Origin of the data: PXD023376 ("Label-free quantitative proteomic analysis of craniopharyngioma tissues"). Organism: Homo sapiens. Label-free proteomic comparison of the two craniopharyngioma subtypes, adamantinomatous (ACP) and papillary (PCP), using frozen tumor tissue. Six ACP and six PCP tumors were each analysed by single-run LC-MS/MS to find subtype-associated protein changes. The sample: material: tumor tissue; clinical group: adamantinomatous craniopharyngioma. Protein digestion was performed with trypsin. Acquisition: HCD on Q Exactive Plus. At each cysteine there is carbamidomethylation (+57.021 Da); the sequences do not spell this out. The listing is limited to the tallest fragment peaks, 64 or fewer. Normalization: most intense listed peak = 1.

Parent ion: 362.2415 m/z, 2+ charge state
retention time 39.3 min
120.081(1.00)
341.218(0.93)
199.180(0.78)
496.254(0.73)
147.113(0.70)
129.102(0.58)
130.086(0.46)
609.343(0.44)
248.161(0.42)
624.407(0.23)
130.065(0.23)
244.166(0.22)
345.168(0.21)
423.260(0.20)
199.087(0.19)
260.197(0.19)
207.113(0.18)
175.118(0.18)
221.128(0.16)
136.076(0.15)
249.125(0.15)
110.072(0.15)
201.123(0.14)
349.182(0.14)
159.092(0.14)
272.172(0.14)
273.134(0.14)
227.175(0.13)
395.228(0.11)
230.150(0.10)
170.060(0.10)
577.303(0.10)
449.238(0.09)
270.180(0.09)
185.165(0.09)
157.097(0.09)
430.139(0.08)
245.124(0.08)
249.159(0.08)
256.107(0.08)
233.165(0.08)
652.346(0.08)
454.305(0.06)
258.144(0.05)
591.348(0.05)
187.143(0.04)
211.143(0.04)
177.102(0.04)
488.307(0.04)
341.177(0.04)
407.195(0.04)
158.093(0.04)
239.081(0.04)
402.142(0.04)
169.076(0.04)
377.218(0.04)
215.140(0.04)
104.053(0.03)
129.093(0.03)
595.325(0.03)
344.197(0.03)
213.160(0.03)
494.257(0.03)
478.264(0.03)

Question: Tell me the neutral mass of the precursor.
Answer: (m/z − 1.00728) × 2 = 722.468 Da.

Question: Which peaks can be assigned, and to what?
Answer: 147.113 [y1] | 244.166 [y2] | 341.218 [y3] | 454.305 [y4] | 624.407 [y6] | 157.097 [b2] | 270.180 [b3] | 130.086 [y1-17] | 129.102 [a2]

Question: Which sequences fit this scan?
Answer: VGIIPPK
Match confidence: very high
Runners-up: -

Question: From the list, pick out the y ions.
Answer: y1, y2, y3, y4 and y6.

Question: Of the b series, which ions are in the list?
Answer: b2 and b3.

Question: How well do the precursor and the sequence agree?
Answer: The calculated m/z comes out at 362.2418, for an error of -0.8 ppm.